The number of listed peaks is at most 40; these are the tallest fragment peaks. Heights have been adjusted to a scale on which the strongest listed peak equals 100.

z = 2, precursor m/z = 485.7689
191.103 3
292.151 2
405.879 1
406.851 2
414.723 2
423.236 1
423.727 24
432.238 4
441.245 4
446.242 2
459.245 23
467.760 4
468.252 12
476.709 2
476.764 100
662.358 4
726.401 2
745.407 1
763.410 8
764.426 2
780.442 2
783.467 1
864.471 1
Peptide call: QPRPSLTTA
P(correct): 0.99
Modified residues: none
Calculated monoisotopic mass: 969.5243 Da
Mass error: -1.1 ppm
Species: Homo sapiens
Measured neutral mass: 969.523 Da
Annotated peaks: y2 at 191.103, y3 at 292.151, b8-H2O++ at 432.238, b8++ at 441.245, p-H2O++ at 476.764, b6-NH3 at 662.358, b7-NH3 at 763.410, b7 at 780.442

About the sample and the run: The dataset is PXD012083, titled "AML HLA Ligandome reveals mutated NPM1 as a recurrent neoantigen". Sampled organism(s): Homo sapiens. The sample: material: peripheral blood mononuclear cells; clinical group: acute myeloid leukemia; extract: HLA-bound peptides (immunoprecipitation). Note that the peptides were measured with no protease digestion. For these spectra the fragmentation method was CID.